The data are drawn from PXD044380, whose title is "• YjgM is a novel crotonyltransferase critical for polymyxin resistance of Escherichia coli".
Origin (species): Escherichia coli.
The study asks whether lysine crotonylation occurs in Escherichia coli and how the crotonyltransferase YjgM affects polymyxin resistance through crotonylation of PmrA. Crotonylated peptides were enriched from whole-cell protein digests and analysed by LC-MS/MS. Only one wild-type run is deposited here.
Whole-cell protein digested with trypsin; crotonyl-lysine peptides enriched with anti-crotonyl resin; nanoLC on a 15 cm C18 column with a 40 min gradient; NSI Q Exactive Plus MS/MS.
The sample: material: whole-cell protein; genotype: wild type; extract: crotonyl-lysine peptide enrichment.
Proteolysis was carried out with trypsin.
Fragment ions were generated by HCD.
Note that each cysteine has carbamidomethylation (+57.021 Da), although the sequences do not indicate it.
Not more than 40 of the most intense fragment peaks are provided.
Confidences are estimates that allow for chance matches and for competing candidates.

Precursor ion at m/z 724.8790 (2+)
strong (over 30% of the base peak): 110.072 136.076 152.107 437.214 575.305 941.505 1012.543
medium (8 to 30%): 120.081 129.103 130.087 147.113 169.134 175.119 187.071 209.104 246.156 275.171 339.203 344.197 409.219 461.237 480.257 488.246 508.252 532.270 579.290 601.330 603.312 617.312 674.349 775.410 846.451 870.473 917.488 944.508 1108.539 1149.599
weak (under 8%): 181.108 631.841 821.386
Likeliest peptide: DAIHAAK[+68.0262]AAAGEGAK (very strong)
Elemental formula: C62H101N19O21
Monoisotopic mass: 1447.7419 Da
Matched intensity: 69%
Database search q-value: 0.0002
From protein: tRNA (guanine-N(1)-)-methyltransferase (trmD, P0A875)
Location: 69-83
Species: Escherichia coli
Residues whose order the peaks leave open: D1-A2, G11-E12, G13-A14
Annotated peaks: 110.072 [imm H], 129.103 [y1-H2O], 130.087 [y1-NH3], 147.113 [y1], 181.108 [internal HA-CO], 187.071 [b2], 209.104 [internal HA], 275.171 [y3], 339.203 [internal AAK[+68.0262]], 409.219 [a4], 437.214 [b4], 461.237 [y5], 480.257 [a5], 508.252 [b5], 532.270 [y6], 575.305 [y12^2+], 579.290 [b6], 603.312 [y7], 631.841 [y13^2+], 674.349 [y8], 775.410 [b7], 846.451 [b8], 870.473 [y9], 917.488 [b9], 941.505 [y10], 1012.543 [y11], 1149.599 [y12]